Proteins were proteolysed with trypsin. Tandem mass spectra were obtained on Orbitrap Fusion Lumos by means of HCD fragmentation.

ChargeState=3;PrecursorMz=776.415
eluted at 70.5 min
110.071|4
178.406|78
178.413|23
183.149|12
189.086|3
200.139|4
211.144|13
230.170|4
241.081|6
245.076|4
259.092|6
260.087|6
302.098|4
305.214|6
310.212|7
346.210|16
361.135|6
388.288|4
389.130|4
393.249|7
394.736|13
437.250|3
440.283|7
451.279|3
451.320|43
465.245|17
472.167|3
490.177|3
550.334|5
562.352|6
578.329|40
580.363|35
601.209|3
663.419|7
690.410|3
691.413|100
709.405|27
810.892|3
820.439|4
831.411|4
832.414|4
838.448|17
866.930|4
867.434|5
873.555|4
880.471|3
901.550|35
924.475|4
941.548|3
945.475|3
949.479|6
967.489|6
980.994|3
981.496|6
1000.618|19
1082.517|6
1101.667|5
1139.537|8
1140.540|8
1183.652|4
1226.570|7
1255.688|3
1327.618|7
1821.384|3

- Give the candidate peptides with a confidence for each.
  (+304.21)-C(+57.02)ILPLVTSGDEEEEK(+304.21) (0.99)

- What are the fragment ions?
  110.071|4 n/a
178.406|78 n/a
178.413|23 n/a
183.149|12 LP-CO internal
189.086|3 TS internal
200.139|4 n/a
211.144|13 LP internal
230.170|4 n/a
241.081|6 EE-H2O internal
245.076|4 DE internal
259.092|6 EE internal
260.087|6 SGD internal
302.098|4 GDE internal
305.214|6 whole tag
310.212|7 PLV internal
346.210|16 n/a
361.135|6 TSGD internal
388.288|4 n/a
389.130|4 SGDE internal
393.249|7 n/a
394.736|13 n/a
437.250|3 a1
440.283|7 n/a
451.279|3 n/a
451.320|43 y1
465.245|17 b1
472.167|3 n/a
490.177|3 n/a
550.334|5 a2
562.352|6 y2-H2O
578.329|40 b2
580.363|35 y2
601.209|3 n/a
663.419|7 a3
690.410|3 n/a
691.413|100 b3
709.405|27 y3
810.892|3 n/a
820.439|4 y4-H2O
831.411|4 n/a
832.414|4 n/a
838.448|17 y4
866.930|4 n/a
867.434|5 n/a
873.555|4 a5
880.471|3 n/a
901.550|35 b5
924.475|4 n/a
941.548|3 n/a
945.475|3 n/a
949.479|6 y5-H2O
967.489|6 y5
980.994|3 n/a
981.496|6 n/a
1000.618|19 b6
1082.517|6 y6
1101.667|5 b7
1139.537|8 y7
1140.540|8 y7 13C
1183.652|4 n/a
1226.570|7 y8
1255.688|3 n/a
1327.618|7 y9
1821.384|3 n/a

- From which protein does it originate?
  Endoplasmic reticulum lectin 1 (ERLEC1, Q96DZ1), residues 79 to 93.